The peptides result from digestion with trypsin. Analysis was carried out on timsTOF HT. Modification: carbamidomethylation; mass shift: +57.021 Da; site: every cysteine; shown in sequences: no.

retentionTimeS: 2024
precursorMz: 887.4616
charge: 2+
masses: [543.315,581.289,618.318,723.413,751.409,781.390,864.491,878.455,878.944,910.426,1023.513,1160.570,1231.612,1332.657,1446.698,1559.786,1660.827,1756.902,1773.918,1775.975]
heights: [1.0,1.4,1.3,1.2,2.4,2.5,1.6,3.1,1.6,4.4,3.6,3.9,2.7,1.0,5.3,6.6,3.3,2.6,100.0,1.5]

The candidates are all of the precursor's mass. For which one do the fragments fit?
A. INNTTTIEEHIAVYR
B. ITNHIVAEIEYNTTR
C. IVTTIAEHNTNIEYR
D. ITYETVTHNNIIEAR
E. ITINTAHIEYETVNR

ITINTAHIEYETVNR, option E.

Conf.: confident
Assigned peaks:
618.318 y5
781.390 y6
910.426 y7
1023.513 y8
1160.570 y9
1231.612 y10
1332.657 y11
1446.698 y12
1559.786 y13
1660.827 y14
543.315 b5
751.409 b7
864.491 b8
723.413 a7
878.455 p-H2O^2
878.944 p-NH3^2
1773.918 p